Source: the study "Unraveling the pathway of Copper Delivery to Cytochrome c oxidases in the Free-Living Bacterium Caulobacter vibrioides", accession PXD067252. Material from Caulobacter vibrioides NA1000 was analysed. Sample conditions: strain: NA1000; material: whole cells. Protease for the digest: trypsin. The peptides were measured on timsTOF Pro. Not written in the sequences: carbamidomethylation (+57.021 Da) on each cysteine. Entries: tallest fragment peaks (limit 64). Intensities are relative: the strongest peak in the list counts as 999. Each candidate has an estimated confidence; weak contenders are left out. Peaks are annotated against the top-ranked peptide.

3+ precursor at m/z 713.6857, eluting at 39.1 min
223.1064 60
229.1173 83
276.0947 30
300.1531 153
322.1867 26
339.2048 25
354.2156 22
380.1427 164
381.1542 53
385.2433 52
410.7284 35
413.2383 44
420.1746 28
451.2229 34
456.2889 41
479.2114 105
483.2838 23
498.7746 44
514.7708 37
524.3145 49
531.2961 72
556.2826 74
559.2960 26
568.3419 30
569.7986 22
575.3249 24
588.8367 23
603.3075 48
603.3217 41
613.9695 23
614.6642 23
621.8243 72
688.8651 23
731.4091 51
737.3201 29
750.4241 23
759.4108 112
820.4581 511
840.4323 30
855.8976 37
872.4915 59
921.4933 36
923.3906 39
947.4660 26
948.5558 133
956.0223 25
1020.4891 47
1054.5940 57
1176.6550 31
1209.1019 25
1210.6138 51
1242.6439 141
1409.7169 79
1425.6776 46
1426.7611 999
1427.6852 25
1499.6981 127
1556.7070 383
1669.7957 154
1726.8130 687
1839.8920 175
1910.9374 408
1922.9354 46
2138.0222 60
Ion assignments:
- 840.4323: y8
- 498.7746: y9^2+ +R
- 556.2826: y10^2+ +D
- 1499.6981: y14
- 1556.7070: y15 +G
- 1669.7957: y16 +L
- 1726.8130: y17 +G
- 1839.8920: y18 +L
- 613.9695: y18^3+
- 1910.9374: y19 +A
- 1020.4891: y20^2+ +E
- 229.1173: b2 +VE
- 300.1531: b3 +A
- 413.2383: b4 +L
- 947.4660: y19-NH3^2+
- 385.2433: a4
Matches:
  VEALGLGGSEDDRGFGGFSIR: 99%
PTMs: none
Monoisotopic mass: 2138.0392 Da
Explained intensity: 40%
Backbone bonds with an ion: 10 of 20
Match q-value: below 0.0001
Protein's organism: Caulobacter vibrioides
Order taken from the database: G8-D11, G14-R21